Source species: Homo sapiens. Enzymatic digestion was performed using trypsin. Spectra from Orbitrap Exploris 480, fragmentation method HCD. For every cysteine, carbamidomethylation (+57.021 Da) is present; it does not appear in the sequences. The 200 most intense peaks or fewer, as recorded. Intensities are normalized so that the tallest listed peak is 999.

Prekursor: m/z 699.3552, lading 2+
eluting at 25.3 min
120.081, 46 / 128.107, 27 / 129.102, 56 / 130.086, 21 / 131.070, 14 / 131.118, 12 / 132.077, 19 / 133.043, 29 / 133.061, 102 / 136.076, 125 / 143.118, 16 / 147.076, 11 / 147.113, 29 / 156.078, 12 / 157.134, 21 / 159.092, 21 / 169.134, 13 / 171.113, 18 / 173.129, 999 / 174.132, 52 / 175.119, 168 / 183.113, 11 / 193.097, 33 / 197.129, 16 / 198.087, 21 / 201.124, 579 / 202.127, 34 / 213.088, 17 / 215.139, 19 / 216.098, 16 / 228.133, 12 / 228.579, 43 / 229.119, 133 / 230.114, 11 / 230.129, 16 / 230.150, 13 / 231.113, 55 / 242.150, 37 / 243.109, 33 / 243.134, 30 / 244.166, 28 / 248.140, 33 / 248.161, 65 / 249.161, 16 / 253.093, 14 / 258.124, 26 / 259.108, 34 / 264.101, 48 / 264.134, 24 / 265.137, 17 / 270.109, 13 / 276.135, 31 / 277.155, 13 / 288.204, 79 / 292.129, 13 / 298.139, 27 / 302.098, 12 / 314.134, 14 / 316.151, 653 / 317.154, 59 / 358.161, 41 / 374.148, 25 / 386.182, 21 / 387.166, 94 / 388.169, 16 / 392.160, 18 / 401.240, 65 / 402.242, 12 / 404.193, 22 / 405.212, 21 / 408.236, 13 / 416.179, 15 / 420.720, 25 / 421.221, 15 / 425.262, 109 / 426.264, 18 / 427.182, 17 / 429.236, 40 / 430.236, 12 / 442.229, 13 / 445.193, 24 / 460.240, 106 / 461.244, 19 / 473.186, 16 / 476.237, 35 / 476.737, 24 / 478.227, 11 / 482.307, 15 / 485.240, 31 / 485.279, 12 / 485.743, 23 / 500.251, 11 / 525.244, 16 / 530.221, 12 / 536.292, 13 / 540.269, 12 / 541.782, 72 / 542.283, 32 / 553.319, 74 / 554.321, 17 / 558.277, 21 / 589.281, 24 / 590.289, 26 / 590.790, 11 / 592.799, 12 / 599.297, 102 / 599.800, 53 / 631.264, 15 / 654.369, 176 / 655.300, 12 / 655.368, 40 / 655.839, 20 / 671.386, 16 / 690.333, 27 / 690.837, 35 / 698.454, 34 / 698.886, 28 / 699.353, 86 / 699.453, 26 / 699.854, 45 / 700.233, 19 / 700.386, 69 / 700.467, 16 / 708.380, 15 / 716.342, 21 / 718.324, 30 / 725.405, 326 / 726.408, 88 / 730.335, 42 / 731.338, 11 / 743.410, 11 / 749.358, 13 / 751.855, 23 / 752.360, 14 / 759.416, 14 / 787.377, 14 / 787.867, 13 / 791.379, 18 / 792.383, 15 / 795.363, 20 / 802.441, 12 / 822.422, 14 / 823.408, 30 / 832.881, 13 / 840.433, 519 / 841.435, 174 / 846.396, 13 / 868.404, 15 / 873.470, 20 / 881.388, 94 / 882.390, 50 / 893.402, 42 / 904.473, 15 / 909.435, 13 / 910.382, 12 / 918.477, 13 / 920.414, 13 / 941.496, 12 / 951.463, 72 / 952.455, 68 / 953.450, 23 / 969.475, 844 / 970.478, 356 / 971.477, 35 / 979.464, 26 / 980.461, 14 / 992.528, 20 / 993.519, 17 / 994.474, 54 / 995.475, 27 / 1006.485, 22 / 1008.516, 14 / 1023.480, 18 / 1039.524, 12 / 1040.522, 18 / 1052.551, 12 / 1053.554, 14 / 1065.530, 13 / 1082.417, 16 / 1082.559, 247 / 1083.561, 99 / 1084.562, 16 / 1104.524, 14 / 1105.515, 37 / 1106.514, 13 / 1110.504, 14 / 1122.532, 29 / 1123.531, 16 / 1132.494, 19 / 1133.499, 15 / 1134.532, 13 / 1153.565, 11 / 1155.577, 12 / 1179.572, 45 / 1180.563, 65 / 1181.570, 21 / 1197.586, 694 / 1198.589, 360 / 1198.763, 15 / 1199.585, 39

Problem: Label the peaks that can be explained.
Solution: a2 173.13; a2 M+1 174.13; y1 175.12; b2-H2O 183.11; b2 201.12; b2 M+1 202.13; internal-IE-CO 215.14; internal-ID 229.12; internal-TQ 230.11; internal-IE 243.13; y2 288.20; b3-H2O 298.14; b3 316.15; b3 M+1 317.15; internal-DIE 358.16; a4 401.24; a4 M+1 402.24; y3-NH3 408.24; internal-DATQ 416.18; y7++ 420.72; y7++ M+1 421.22; y3 425.26; y3 M+1 426.26; b4 429.24; b4 M+1 430.24; internal-DIED 473.19; y8-H2O++ 476.24; y8-H2O++ M+1 476.74; y8++ 485.24; y8++ M+1 485.74; y4-NH3 536.29; b5-H2O 540.27; y9++ 541.78; y9++ M+1 542.28; y4 553.32; y4 M+1 554.32; b5 558.28; y10-H2O++ 590.29; y10-H2O++ M+1 590.79; y10++ 599.30; y10++ M+1 599.80; y5 654.37; b6-H2O 655.30; y5 M+1 655.37; y11++ 655.84; precursor-NH3++ 690.84; precursor++ 699.35; precursor++ M+1 699.85; y6-NH3 708.38; y6 725.41; y6 M+1 726.41; y7-H2O 822.42; y7-NH3 823.41; y7 840.43; y7 M+1 841.44; y8-H2O 951.46; y8-NH3 952.46; y8-NH3 M+1 953.45; y8 969.48; y8 M+1 970.48; y8 M+2 971.48; y9-NH3 1065.53; y9 1082.56; y9 M+1 1083.56; y9 M+2 1084.56; b10 1110.50; y10-H2O 1179.57; y10-NH3 1180.56; y10-NH3 M+1 1181.57; y10 1197.59; y10 M+1 1198.59; y10 M+2 1199.59

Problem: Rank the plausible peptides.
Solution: SIDIEDATQHLR
Conf.: 99%

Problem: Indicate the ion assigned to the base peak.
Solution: That peak, m/z 173.129, is a2: the first 2 residues (SI), charge 1+, minus CO.

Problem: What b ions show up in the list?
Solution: b2, b3, b4, b5 and b10.